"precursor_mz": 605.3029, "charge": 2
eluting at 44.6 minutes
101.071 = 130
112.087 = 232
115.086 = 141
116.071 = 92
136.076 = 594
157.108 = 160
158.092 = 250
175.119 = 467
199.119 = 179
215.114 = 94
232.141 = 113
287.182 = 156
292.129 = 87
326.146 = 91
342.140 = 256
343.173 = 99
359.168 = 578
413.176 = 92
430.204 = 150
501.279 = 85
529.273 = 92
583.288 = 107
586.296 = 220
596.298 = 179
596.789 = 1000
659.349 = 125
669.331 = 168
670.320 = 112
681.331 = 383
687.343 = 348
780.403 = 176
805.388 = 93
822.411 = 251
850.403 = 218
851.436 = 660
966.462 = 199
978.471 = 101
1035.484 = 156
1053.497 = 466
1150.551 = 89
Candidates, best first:
#1 RSDAVGTYQGR [firm]
Theoretical neutral mass: 1208.5898 Da; Cleavages seen: 10 of 10; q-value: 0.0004; Precursor neutral mass: 1208.591 Da; Order not shown by the fragments: none
Ion assignments: 596.79: precursor-NH3++; 851.44: y8; 136.08: imm Y; 359.17: b3; 175.12: y1; 1053.50: y10; 681.33: y6; 687.34: b7; 342.14: b3-NH3; 822.41: a8; 158.09: y1-NH3; 112.09: imm R-NH3; 586.30: b6; 850.40: b8; 966.46: y9; 596.30: precursor-H2O++; 780.40: y7; 669.33: b7-H2O; 157.11: y1-H2O; 1035.48: b10; 430.20: b4; 101.07: imm Q; 659.35: a7; 232.14: y2; 670.32: b7-NH3; 978.47: b9; 343.17: y3-NH3; 215.11: y2-NH3; 529.27: b5; 413.18: b4-NH3; 292.13: int(YQ); 501.28: a5

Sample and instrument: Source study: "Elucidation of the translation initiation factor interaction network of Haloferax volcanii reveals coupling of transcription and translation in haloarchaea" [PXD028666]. The origin of the sample is Haloferax volcanii. Sample details: material: cytoplasmic extract, nickel affinity eluate; extract: His6-tag co-affinity isolation, tryptic digest. Proteins were cut into peptides with trypsin. Recorded with HCD fragmentation (instrument: LTQ Orbitrap Velos).